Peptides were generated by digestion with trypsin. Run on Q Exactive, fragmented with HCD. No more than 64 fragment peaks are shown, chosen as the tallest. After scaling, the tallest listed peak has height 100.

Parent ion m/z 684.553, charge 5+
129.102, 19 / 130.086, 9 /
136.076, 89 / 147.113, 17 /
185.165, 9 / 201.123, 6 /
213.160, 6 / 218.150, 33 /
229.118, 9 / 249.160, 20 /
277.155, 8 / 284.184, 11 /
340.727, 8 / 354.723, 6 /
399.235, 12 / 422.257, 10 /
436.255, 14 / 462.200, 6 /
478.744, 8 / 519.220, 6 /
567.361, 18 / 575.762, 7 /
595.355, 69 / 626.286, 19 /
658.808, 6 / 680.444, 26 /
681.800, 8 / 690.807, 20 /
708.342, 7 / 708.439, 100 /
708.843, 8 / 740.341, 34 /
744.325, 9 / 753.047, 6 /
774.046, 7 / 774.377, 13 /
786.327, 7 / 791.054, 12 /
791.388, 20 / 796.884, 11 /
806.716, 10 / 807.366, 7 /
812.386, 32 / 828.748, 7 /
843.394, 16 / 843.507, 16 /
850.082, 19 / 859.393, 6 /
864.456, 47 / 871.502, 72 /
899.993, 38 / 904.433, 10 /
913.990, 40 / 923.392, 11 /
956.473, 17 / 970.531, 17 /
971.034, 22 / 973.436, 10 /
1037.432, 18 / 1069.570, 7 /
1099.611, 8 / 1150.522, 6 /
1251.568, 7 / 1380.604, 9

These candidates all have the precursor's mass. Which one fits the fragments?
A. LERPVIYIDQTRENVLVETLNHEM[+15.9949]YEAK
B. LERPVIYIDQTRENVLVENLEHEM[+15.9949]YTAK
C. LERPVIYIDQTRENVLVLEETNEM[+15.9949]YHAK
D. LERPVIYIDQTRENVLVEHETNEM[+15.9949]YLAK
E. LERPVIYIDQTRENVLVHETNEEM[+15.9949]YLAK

A, LERPVIYIDQTRENVLVETLNHEM[+15.9949]YEAK.

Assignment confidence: secure
Peak annotations: 129.102 is y1-H2O, 130.086 is y1-NH3, 136.076 is imm. Y, 147.113 is y1, 185.165 is internal VI-CO, 201.123 is y2-NH3, 213.160 is internal VI, 218.150 is y2, 229.118 is internal ID, 249.160 is internal IY-CO, 277.155 is internal IY, 354.723 is b6++, 399.235 is b3, 436.255 is b7++, 462.200 is y7++, 519.220 is y8++, 567.361 is a5, 575.762 is y9++, 595.355 is b5, 626.286 is y10++, 658.808 is y11-CH4SO++, 680.444 is a6, 681.800 is y11-H2O++, 690.807 is y11++, 708.342 is y12-CH4SO++, 708.439 is b6, 708.843 is y12-CH4SO++ isotope, 740.341 is y12++, 774.046 is y19+++, 774.377 is y19+++ isotope, 786.327 is y6, 796.884 is y13++, 812.386 is y20+++, 843.507 is a7, 850.082 is y21+++, 859.393 is y7-CH4SO, 864.456 is b14++, 871.502 is b7, 904.433 is y22+++, 913.990 is b15++, 923.392 is y7, 970.531 is b16++, 971.034 is b16++ isotope, 973.436 is y8-CH4SO, 1037.432 is y8, 1099.611 is b9, 1150.522 is y9, 1251.568 is y10, 1380.604 is y11